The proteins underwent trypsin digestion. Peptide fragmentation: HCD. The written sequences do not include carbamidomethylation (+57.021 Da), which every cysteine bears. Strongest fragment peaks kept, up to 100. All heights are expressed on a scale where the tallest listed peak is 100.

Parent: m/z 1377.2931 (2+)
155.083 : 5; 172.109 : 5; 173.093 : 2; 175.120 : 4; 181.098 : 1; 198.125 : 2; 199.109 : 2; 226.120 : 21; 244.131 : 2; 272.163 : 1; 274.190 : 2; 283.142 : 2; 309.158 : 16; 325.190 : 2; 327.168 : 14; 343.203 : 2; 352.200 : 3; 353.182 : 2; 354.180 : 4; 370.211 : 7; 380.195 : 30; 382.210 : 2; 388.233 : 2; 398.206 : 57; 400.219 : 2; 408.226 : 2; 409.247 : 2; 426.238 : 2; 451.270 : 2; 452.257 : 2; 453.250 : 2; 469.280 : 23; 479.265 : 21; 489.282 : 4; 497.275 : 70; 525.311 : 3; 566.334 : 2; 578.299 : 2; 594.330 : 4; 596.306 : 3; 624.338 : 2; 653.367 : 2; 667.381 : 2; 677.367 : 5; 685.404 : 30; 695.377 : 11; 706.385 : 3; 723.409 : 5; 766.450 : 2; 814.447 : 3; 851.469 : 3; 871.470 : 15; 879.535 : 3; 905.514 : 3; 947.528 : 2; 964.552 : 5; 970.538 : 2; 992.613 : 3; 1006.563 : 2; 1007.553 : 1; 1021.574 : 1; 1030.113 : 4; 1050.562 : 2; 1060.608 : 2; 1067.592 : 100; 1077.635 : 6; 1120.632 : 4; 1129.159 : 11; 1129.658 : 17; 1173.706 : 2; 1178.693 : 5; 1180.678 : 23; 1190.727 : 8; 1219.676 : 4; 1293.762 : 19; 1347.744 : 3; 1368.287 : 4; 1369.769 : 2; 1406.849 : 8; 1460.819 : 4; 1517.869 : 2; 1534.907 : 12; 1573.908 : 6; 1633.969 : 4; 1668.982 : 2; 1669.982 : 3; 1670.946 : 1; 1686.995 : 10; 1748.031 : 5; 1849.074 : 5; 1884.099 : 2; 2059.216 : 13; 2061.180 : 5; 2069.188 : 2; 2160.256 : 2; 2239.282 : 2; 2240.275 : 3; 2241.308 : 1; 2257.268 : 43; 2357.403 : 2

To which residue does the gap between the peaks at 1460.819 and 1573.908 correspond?
The gap is 113.089, which matches leucine or isoleucine (L/I), residue mass 113.084.

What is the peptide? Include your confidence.
PGATAVPTPLTNVQILLPVGEPVTNVR - 99%

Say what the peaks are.
155.083 b2+
173.093 int AT
175.120 y1+
181.098 int PT-H2O
198.125 a3+
199.109 int PT
226.120 b3+
244.131 int ATA
272.163 int TAV
274.190 y2+
309.158 b4-H2O+
327.168 b4+
343.203 int ATAV
370.211 a5+
380.195 b5-H2O+
388.233 y3+
398.206 b5+
409.247 int PTPL
426.238 int PLTN
469.280 a6+
479.265 b6-H2O+
489.282 y4+
497.275 b6+
525.311 int PLTNV
566.334 a7+
594.330 b7+
624.338 int PTPLTN
653.367 int PLTNVQ
667.381 a8+
677.367 b8-H2O+
685.404 y6+
695.377 b8+
814.447 y7+
871.470 y8+
905.514 b10+
970.538 y9+
1006.563 b11+
1030.113 y19++
1050.562 y10-NH3+
1067.592 y10+
1129.159 y21++
1129.658 y21++ M+1
1178.693 y22++
1180.678 y11+
1219.676 b13+
1293.762 y12+
1347.744 b14+
1368.287 p-H2O++
1406.849 y13+
1460.819 b15+
1517.869 y14-NH3+
1534.907 y14+
1573.908 b16+
1633.969 y15+
1668.982 b17-H2O+
1669.982 b17-H2O+ M+1
1686.995 b17+
1748.031 y16+
1849.074 y17+
2059.216 y19+
2069.188 b21+
2160.256 y20+
2239.282 y21-H2O+
2240.275 y21-NH3+